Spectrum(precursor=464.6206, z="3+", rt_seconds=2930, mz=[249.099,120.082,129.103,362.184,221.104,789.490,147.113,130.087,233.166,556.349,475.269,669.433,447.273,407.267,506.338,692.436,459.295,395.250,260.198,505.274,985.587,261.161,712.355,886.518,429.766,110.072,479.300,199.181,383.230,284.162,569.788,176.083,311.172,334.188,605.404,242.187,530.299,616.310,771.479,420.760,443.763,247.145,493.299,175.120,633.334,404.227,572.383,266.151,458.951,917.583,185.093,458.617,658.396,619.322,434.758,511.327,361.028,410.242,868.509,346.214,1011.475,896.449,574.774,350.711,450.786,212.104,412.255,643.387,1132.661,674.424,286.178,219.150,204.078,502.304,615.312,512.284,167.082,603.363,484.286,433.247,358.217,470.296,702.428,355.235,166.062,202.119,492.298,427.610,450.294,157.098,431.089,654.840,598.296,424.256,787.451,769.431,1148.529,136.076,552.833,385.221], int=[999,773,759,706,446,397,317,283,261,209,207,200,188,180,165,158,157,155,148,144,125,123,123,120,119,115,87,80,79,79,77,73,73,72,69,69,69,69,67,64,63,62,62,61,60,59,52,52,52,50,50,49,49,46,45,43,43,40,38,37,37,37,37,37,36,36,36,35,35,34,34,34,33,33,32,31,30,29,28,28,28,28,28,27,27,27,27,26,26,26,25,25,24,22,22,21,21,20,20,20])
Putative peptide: (-17.03)-QHLIKPSVVFLK
Est. probability: 0.99
Formula: C68H110N16O15
Monoisotopic mass: 1390.8337 Da
Precursor mass error: +4.5 ppm
Protein: Bis(5'-adenosyl)-triphosphatase (FHIT, P49789)
Protein positions: 7-18
Protein's organism: Homo sapiens
Neutral mass: 1390.840 Da
Order not shown by the fragments: none
Assignments: 147.113 (y1), 260.198 (y2), 407.267 (y3), 506.338 (y4), 605.404 (y5), 692.436 (y6), 789.490 (y7), 395.250 (y7^2), 917.583 (y8), 459.295 (y8^2), 572.383 (y10^2), 427.610 (y11^3), 249.099 (b2), 362.184 (b3), 475.269 (b4), 603.363 (b5), 350.711 (b6^2), 787.451 (b7), 886.518 (b8), 443.763 (b8^2), 985.587 (b9), 493.299 (b9^2), 1132.661 (b10), 129.103 (y1-18), 130.087 (y1-17), 242.187 (y2-18), 674.424 (y6-18), 771.479 (y7-18), 450.294 (y8-18^2), 450.786 (y8-17^2), 385.221 (b7-18^2), 868.509 (b8-18), 434.758 (b8-18^2), 221.104 (a2), 334.188 (a3), 447.273 (a4), 458.617 (p-18^3), 157.098 (int PS-28), 167.082 (int PS-18), 185.093 (int PS), 219.150 (int VF-28), 233.166 (int FL-28), 247.145 (int VF), 261.161 (int FL), 266.151 (int PSV-18), 284.162 (int PSV), 286.178 (int SVV), 346.214 (int VVF), 383.230 (int PSVV), 412.255 (int KPSV), 433.247 (int SVVF), 530.299 (int PSVVF), 643.387 (int PSVVFL), 110.072 (Imm-H), 120.082 (Imm-F), 458.951 (p-18^3 isotope)

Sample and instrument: The biological source of the sample is Homo sapiens. The fragmentation method was HCD.